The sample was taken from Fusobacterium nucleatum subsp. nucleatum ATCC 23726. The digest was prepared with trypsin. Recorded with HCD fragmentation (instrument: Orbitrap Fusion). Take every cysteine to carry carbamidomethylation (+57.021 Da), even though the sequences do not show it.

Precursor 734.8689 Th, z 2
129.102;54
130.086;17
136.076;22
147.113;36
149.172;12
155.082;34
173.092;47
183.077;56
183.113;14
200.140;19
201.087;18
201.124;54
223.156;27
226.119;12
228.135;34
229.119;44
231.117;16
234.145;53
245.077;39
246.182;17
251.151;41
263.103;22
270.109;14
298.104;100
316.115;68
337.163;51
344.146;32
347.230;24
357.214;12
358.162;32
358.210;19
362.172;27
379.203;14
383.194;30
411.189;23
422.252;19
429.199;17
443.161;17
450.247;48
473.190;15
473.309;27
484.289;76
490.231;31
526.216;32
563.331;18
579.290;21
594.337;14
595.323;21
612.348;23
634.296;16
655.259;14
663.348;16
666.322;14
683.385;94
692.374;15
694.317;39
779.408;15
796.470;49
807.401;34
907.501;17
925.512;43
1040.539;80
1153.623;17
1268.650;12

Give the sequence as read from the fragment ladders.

The precursor, m/z 734.8689 with charge state 2+, has neutral mass 1467.723 Da.

y ladder from the C-terminus, baseline water + proton = 19.018:
y1 147.113: +128.095 = K
y2 234.145: +87.032 = S
y3 347.230: +113.085 = L/I
y4 484.289: +137.059 = H
y5 612.348: +128.059 = Q
y6 683.385: +71.037 = A
y7 796.470: +113.085 = L/I
y8 925.512: +129.042 = E
y9 1040.539: +115.027 = D
y10 1153.623: +113.084 = L/I
y11 1268.650: +115.027 = D
From the last y ion to the whole peptide (MH+): 200.08 = a gap that fits A + E (order open)

Take a proton (1.007) as the start and read the b series from the N-terminus:
b2 201.087: +200.080 = a gap that fits A + E (order open)
b3 316.115: +115.028 = D
b4 429.199: +113.084 = L/I

Reading, N- to C-terminus: <gap 200.080>DLDELAQHLSK (unresolved stretches are given as masses). Each L may be isoleucine.

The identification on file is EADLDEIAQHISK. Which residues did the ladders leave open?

200.080 = EA (calculated 200.080)
The peptide's calculated mass is 1467.721 Da.

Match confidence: 0.99
Peak labels: y1-H2O (129.10) | y1-NH3 (130.09) | y1 (147.11) | a2 (173.09) | b2-H2O (183.08) | int(IS-H2O) (183.11) | b2 (201.09) | int(IS) (201.12) | int(HI-CO) (223.16) | int(DL) (229.12) | y2 (234.15) | int(DE) (245.08) | int(HI) (251.15) | b3-H2O (298.10) | b3 (316.12) | int(AQH) (337.16) | int(DLD) (344.15) | y3 (347.23) | int(LDE) (358.16) | b4-H2O (411.19) | b4 (429.20) | int(IAQH) (450.25) | int(DLDE) (473.19) | y4 (484.29) | b5-H2O (526.22) | y5-H2O (594.34) | y5-NH3 (595.32) | y5 (612.35) | b6-H2O (655.26) | y6 (683.39) | y7 (796.47) | y8-H2O (907.50) | y8 (925.51) | y9 (1040.54) | y10 (1153.62) | y11 (1268.65)